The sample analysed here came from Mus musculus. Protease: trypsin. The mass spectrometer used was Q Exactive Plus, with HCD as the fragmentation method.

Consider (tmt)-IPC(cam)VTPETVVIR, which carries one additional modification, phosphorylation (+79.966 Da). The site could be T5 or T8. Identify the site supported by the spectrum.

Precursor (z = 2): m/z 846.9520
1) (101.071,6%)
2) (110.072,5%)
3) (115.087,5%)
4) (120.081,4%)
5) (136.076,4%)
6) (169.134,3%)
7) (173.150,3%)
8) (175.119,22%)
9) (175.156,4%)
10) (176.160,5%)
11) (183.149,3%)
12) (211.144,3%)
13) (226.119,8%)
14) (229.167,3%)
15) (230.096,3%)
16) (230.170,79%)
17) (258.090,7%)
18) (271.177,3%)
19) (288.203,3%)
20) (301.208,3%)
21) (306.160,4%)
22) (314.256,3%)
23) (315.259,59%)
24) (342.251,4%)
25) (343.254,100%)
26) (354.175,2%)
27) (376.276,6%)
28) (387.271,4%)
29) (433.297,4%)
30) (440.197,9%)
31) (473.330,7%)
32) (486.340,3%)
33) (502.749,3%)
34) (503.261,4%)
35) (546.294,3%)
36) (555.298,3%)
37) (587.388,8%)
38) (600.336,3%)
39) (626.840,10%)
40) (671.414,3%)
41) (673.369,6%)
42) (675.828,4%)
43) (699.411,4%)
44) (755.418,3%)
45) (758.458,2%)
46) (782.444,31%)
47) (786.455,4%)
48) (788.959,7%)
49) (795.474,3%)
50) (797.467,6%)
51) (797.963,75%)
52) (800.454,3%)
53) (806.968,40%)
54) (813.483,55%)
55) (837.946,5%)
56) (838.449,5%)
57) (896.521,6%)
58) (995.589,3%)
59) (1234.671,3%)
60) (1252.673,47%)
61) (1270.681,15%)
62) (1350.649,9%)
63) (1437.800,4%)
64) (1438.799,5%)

The answer is T5, corresponding to (tmt)-IPC(cam)VT(ph)PETVVIR. T5 accounts for y5 at 587.388 and y7 at 813.483, which T8 cannot do.

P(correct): 0.99
Fragment ions: 175.119: y1, 230.096: int PC(cam)-CO, 230.170: tag ion, 258.090: int PC(cam), 271.177: y2-NH3, 288.203: y2, 315.259: a1, 343.254: b1, 387.271: y3, 486.340: y4, 587.388: y5, 600.336: b3, 626.840: y11-H3PO4 2+, 671.414: a4, 675.828: y11 2+, 699.411: b4, 782.444: b5-H3PO4, 795.474: y7-H2O, 797.963: precursor-H3PO4 2+, 813.483: y7, 837.946: precursor-H2O 2+, 838.449: precursor-H2O 2+ 13C, 896.521: y8-H3PO4, 995.589: y9-H3PO4, 1252.673: y11-H3PO4, 1350.649: y11